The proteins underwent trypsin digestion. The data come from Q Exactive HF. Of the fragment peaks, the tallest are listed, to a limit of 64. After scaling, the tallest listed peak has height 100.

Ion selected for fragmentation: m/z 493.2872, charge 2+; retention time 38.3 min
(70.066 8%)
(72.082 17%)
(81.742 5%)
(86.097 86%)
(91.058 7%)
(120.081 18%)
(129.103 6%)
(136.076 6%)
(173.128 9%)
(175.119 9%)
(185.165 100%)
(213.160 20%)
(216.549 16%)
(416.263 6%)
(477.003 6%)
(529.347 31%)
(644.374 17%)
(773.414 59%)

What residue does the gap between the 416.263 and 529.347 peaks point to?
It works out to 113.084, which fits leucine or isoleucine (L/I) (residue mass 113.084).

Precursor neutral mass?
It is 984.560 Da, since (m/z − 1.00728) × 2 gives that value.

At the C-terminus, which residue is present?
R, that is, arginine.

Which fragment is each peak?
y1 +R	175.12
y3 +IQ	416.26
y4 +L	529.35
y5 +D	644.37
y6 +E	773.41
b2 +LV	213.16
a2	185.17
Imm-V	72.08
Imm-L/I	86.10

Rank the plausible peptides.
LVEDLIQR
Conf.: 99%
Runners-up: n/a

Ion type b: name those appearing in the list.
b2.

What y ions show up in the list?
y1, y3, y4, y5 and y6.

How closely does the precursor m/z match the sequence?
From the calculated m/z, 493.2875, an error of -0.6 ppm follows.

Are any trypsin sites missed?
Missed cleavages: none.